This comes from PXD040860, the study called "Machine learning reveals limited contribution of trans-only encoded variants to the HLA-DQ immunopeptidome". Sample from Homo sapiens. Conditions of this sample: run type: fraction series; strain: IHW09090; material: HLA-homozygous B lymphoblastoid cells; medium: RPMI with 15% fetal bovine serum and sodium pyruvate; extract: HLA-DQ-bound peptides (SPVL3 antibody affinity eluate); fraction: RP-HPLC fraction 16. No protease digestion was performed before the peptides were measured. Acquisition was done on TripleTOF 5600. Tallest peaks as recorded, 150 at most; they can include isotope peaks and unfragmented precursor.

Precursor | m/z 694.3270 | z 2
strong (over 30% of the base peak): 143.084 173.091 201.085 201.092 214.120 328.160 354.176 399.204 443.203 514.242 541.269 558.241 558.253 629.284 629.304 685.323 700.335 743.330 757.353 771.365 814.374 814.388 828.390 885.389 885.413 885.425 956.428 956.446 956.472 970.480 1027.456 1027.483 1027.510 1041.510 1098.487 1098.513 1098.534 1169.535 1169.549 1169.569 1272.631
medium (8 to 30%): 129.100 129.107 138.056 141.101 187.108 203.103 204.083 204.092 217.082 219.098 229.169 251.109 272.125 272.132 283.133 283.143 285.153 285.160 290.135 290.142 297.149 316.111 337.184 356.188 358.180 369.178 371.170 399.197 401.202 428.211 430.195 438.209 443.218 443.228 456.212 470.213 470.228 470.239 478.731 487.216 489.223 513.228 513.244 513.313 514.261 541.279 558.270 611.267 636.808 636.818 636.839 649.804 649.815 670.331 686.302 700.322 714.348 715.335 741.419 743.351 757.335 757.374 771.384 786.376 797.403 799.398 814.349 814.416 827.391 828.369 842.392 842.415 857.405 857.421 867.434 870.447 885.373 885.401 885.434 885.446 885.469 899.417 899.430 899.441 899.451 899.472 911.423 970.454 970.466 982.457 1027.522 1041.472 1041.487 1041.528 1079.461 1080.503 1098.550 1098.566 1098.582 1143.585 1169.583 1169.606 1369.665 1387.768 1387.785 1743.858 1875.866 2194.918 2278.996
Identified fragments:
| m/z | ion |
|---|---|
| 219.098 | y2 |
| 290.135 | y3 |
| 487.216 | b5 |
| 558.253 | b6 |
| 629.284 | b7 |
| 686.302 | b8 |
| 743.330 | b9 |
| 814.374 | b10 |
| 885.401 | b11 |
| 443.203 | b11++ |
| 956.446 | b12 |
| 478.731 | b12++ |
| 1027.483 | b13 |
| 514.242 | b13++ |
| 1098.513 | b14 |
| 1169.549 | b15 |
| 649.804 | b16++ |
| 201.085 | y2-H2O |
| 272.125 | y3-H2O |
| 611.267 | b7-H2O |
| 470.213 | b12-NH3++ |
| 1080.503 | b14-H2O |
| 715.335 | a9 |
| 786.376 | a10 |
| 857.405 | a11 |
| 685.323 | precursor-H2O++ |
| 214.120 | int(AAA) |
| 285.153 | int(AAAA) |
| 316.111 | int(DEA) |
| 430.195 | int(GKDE) |
Candidate: GGKDEAAGGAAAAAAEA (99%)
Mods: none
Calculated mass: 1386.6375 Da
Precursor error: +1.4 ppm
Bonds covered: 12 of 16
Species: Homo sapiens
Measured neutral mass: 1386.639 Da